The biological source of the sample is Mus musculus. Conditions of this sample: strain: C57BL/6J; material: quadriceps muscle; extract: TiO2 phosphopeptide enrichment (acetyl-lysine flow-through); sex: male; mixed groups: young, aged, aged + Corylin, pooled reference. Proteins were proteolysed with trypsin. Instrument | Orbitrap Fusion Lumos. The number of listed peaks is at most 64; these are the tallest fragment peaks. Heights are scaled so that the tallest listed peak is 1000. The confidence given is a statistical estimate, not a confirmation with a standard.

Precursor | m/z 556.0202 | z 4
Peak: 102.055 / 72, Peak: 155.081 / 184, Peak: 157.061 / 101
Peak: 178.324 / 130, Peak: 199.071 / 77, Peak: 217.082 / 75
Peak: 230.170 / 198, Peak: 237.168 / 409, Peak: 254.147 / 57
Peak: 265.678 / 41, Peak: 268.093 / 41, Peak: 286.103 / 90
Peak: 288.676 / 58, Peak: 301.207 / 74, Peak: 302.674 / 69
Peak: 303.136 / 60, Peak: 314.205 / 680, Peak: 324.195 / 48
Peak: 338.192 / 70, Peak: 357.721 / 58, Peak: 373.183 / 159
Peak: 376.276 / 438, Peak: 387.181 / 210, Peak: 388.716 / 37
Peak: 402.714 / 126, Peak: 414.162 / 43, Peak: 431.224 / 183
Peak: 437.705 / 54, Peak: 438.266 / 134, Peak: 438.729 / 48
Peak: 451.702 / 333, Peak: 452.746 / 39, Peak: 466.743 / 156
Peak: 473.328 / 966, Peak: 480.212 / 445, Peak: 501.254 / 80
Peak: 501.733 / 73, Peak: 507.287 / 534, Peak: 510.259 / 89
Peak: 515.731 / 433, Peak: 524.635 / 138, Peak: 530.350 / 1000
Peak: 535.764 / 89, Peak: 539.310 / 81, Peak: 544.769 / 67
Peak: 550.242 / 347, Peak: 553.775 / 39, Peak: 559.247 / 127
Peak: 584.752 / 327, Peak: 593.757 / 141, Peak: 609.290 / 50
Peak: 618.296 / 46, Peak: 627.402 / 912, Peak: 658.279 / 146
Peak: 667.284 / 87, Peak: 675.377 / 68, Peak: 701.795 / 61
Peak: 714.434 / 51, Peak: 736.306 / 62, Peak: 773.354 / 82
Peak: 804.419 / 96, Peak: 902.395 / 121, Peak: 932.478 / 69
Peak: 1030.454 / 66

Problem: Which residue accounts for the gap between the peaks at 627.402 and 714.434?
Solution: Spacing 87.032 -> serine (S), residue mass 87.032.

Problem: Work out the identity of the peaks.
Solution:
y1: 376.276
y2: 473.328
y2 2+: 237.168
y3: 530.350
y3 2+: 265.678
y4: 627.402
y4 2+: 314.205
y5: 714.434
y5 2+: 357.721
b1: 301.207
b2: 438.266
b3 2+: 303.136
b5: 773.354
b5 2+: 387.181
b6: 902.395
b6 2+: 451.702
b7 2+: 480.212
b8: 1030.454
b8 2+: 515.731
b9 2+: 559.247
b11 2+: 667.284
b3-H3PO4: 507.287
b3-H3PO4 2+: 254.147
b4-H3PO4 2+: 302.674
b5-H3PO4: 675.377
b5-H3PO4 2+: 338.192
b6-H3PO4: 804.419
b6-H3PO4 2+: 402.714
b7-H3PO4 2+: 431.224
b8-H3PO4: 932.478
b8-H3PO4 2+: 466.743
b9-H3PO4 2+: 510.259
b9-H2O 2+: 550.242
b10-H3PO4 2+: 553.775
b10-H2O 2+: 593.757
b11-H3PO4 2+: 618.296
b11-H2O 2+: 658.279
b12-H2O 2+: 701.795
int(PG): 155.081
int(SE-H2O): 199.071
int(SE): 217.082
Imm-E: 102.055
intact tag: 230.170

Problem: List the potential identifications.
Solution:
1. (+229.16)-AHS(+79.97)PAEGASSESSSPGPK(+229.16) - 99%

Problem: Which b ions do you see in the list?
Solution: b1, b2, b3, b5, b6, b7, b8, b9 and b11.

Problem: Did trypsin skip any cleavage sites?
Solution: Count: 0.

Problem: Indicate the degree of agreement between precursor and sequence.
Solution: Taking 556.0189 as the calculated m/z, the error equals +2.3 ppm.

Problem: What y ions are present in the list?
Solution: y1, y2, y3, y4 and y5.